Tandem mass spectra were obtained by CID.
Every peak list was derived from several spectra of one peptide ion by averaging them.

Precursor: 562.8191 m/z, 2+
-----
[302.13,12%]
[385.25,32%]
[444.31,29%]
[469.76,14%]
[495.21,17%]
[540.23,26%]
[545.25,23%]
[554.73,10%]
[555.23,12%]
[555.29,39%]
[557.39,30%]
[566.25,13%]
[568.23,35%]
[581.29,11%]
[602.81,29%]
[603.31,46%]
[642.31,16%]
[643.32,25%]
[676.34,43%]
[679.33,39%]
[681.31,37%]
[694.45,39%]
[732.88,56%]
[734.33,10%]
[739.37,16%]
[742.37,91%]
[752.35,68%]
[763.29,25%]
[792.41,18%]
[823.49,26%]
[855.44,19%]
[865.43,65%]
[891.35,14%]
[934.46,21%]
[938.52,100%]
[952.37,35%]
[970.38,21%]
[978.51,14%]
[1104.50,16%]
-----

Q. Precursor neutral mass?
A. Neutral mass = 2 × (m/z − 1.00728) = 1123.624 Da.

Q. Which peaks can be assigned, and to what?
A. 302.13 (b3), 444.31 (y4), 469.76 (y8^2+), 495.21 (internal-DEHI), 540.23 (a5), 557.39 (y5), 568.23 (b5), 681.31 (b6), 694.45 (y6), 734.33 (b7-18), 752.35 (b7), 823.49 (y7), 865.43 (b8), 938.52 (y8), 978.51 (b9)

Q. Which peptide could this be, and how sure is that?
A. SVDEHIALLK
Assignment confidence: 0.99
Also possible: none found

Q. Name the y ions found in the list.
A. y4, y5, y6, y7 and y8.

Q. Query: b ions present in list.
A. b3, b5, b6, b7, b8 and b9.

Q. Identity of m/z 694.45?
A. mz=694.45; ion=y6; description=the last 6 residues (HIALLK), charge 1+

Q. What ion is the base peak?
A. The peak at m/z 938.52 is assigned to y8, which represents the last 8 residues (DEHIALLK), charge 1+.